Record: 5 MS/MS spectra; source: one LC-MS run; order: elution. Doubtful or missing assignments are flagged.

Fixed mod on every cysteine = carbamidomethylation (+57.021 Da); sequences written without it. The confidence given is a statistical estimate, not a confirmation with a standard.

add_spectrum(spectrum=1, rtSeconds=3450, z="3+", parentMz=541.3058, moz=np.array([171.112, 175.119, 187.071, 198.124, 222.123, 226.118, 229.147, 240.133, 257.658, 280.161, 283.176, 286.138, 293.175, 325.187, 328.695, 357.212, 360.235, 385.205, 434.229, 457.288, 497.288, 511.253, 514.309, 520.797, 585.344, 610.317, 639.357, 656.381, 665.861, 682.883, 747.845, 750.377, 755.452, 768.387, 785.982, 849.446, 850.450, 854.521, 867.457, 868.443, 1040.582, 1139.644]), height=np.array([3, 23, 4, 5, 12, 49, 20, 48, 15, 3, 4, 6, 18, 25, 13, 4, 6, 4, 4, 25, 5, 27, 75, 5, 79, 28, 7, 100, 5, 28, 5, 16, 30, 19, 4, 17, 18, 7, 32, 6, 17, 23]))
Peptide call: E[Methyl]K[Methyl]PQVGEAVAAGPGKR [outside chance, 35%]; alternatively other [favoured, 65%]
Identified fragments:
175.119: y1 +R
360.235: y3 +GK
457.288: y4 +P
229.147: y4++
514.309: y5 +G
257.658: y5++
585.344: y6 +A
293.175: y6++
656.381: y7 +A
328.695: y7++
755.452: y8 +V
867.457: b8
434.229: b8++
497.288: y5-NH3
639.357: y7-NH3
325.187: b6-H2O++
849.446: b8-H2O
171.112: internal-AV
187.071: internal-GE
198.124: internal-PQ-CO
226.118: internal-PQ
283.176: internal-PGK
286.138: internal-VGE
511.253: internal-PQVGE
850.450: b8-H2O isotope

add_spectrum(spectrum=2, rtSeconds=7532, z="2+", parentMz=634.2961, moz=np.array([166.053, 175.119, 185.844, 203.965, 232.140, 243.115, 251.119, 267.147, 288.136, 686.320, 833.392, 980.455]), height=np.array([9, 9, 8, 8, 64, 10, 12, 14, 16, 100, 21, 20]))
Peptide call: VGMFFPNQN[Deamidated]GR [secure, 98%]
Identified fragments:
175.119: y1 +R
232.140: y2 +G
686.320: y6
833.392: y7 +F
980.455: y8 +F
288.136: b3 +VGM

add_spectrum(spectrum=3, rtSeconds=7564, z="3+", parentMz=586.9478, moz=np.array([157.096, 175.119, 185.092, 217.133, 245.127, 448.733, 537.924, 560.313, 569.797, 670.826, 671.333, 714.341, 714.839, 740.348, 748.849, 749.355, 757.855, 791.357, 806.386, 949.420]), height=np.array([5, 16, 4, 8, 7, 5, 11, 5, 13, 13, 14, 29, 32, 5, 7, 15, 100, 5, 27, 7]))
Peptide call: FPSSSDLESVQGSIQR + a sodium ion in place of a proton (+21.982 Da) (site open) [uncertain, 40%]; alternatively other [uncertain, 60%]
Identified fragments:
175.119: y1 +R
560.313: y5
569.797: y10++
670.826: y12++ +SD
714.341: y13++ +S
757.855: y14++ +S
806.386: y15++ +P
537.924: y15+++
245.127: b2 +FP
748.849: y14-H2O++
749.355: y14-NH3++
217.133: a2
157.096: internal-PS-CO
185.092: internal-PS
671.333: y12++ isotope
714.839: y13++ isotope

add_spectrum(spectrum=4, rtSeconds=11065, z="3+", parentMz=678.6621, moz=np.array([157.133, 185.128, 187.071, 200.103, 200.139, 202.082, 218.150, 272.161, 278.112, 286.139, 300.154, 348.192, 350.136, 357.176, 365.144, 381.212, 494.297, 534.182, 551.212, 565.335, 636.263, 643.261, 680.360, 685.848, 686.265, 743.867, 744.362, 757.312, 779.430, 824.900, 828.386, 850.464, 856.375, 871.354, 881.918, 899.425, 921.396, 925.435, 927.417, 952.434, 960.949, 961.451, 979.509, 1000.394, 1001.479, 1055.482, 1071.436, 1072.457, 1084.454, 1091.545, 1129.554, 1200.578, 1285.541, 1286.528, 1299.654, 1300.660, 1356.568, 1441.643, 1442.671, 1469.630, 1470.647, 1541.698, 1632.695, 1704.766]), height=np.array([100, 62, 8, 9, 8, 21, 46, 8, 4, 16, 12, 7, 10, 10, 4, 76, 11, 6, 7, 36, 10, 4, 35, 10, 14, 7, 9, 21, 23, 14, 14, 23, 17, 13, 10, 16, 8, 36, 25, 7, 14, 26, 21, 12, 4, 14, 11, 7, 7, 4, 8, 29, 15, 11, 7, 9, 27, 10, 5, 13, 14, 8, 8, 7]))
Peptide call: LASNYDAVAQEAVDAIYAK plus a sodium ion in place of a proton (+21.982 Da), site not determined [probable, 90%]
Identified fragments:
218.150: y2 +AK
381.212: y3 +Y
494.297: y4 +I
565.335: y5 +A
680.360: y6 +D
779.430: y7 +V
850.464: y8 +A
1001.479: y9 +E[Cation:Na]
1129.554: y10 +Q
1200.578: y11 +A
1299.654: y12 +V
685.848: y13++ +A
824.900: y15++ +YD
881.918: y16++ +N
925.435: y17++ +S
960.949: y18++ +A
185.128: b2 +LA
272.161: b3 +S
200.139: y2-H2O
952.434: y18-NH3++
157.133: a2
187.071: internal-DA
200.103: internal-AQ
202.082: internal-SN
278.112: internal-NY
286.139: internal-DAV
300.154: internal-DAI
348.192: internal-AIY
350.136: internal-YDA
357.176: internal-DAVA
365.144: internal-SNY
961.451: y18++ isotope
1300.660: y12 isotope

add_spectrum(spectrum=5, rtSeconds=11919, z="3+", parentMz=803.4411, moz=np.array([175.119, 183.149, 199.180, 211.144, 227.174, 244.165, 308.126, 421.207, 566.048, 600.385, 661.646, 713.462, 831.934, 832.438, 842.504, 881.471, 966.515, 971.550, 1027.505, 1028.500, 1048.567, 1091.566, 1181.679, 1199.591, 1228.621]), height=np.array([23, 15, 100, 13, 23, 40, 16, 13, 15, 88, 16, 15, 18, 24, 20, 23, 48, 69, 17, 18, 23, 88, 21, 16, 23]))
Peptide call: LISYGIVSGDVTPIEEIGLVGVR and a sodium ion in place of a proton (+21.982 Da), position not fixed by the fragments [probable, 90%]
Identified fragments:
175.119: y1 +R
600.385: y6
713.462: y7 +I
842.504: y8 +E
971.550: y9 +E
1181.679: y11 +PI
831.934: y16++
881.471: y17++ +V
966.515: y19++ +GI
1091.566: y21++ +SY
227.174: b2 +LI
1027.505: b10
199.180: a2
183.149: internal-PI-CO
211.144: internal-PI
421.207: internal-ISYG
832.438: y16++ isotope
1028.500: b10 isotope

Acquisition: The sample: organism: Trichodesmium; material: colonies of mixed morphology; setting: open ocean surface, subtropical Atlantic; extract: SDS protein extract, tryptic digest. The digesting enzyme was trypsin. The instrument used was Q Exactive HF.